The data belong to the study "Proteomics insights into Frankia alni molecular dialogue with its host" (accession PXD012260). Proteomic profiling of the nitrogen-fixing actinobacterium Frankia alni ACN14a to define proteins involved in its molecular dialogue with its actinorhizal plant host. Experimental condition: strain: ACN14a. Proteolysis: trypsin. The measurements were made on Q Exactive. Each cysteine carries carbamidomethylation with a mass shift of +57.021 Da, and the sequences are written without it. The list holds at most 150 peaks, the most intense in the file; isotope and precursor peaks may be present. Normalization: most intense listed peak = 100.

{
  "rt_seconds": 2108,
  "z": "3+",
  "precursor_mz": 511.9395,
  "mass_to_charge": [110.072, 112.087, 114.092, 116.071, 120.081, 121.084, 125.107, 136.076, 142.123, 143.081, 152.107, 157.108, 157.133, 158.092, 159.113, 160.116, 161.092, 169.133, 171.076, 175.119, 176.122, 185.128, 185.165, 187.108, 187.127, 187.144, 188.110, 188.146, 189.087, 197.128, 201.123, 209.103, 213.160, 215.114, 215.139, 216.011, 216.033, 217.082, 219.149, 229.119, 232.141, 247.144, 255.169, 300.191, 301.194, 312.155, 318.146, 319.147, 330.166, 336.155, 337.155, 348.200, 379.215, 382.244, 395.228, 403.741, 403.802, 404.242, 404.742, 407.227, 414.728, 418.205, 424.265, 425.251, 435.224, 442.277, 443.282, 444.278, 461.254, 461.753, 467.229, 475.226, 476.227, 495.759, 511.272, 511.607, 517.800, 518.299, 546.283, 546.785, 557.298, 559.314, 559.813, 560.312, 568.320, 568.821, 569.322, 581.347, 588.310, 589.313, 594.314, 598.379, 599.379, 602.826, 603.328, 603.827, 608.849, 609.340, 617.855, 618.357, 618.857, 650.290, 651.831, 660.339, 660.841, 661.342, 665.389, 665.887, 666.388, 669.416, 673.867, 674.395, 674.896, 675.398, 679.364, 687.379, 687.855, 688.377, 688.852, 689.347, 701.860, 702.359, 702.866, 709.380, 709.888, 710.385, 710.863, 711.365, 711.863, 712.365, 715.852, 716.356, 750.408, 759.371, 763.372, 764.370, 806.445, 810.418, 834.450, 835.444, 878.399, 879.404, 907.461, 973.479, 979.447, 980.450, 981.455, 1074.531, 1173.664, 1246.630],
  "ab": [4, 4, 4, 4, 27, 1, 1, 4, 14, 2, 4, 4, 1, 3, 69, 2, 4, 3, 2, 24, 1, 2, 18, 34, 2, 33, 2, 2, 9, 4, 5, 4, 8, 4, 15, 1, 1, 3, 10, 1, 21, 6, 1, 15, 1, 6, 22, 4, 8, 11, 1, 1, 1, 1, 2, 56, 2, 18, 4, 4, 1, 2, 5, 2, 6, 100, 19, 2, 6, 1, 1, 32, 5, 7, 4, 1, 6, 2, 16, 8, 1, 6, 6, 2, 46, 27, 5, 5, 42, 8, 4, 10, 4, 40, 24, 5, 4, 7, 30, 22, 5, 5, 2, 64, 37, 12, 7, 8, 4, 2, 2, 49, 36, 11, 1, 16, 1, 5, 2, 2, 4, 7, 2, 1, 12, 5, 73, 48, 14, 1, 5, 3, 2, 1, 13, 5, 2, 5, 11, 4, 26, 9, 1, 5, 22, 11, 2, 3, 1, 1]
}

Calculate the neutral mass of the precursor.
1532.797 Da, obtained as 3 × (m/z − 1.00728).

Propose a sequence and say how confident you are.
ITDLTYNRDPLGR
Probability correct: 99%

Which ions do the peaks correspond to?
imm R-NH3 (112.09), imm Y (136.08), y1-H2O (157.11), y1-NH3 (158.09), y1 (175.12), y1 M+1 (176.12), a2 (187.14), a2 M+1 (188.15), b2-H2O (197.13), y2-NH3 (215.11), b2 (215.14), y2 (232.14), b3-H2O (312.16), b3 (330.17), y6-H2O++ (348.20), y4-H2O (424.27), y4-NH3 (425.25), y4 (442.28), y4 M+1 (443.28), y8++ (495.76), y9++ (546.28), y9++ M+1 (546.79), y10-NH3++ (594.31), y10++ (602.83), y10++ M+1 (603.33), y10++ M+2 (603.83), y11++ (660.34), y11++ M+1 (660.84), y11++ M+2 (661.34), y12-H2O++ (701.86), y12++ (710.86), y12++ M+1 (711.37), y12++ M+2 (711.86), y12++ M+3 (712.37), y7-NH3 (810.42), y8-NH3 (973.48), b9-H2O (1074.53)

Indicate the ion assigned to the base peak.
What appears at m/z 442.277 is y4, namely the last 4 residues (PLGR), charge 1+.

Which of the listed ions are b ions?
b2 and b3.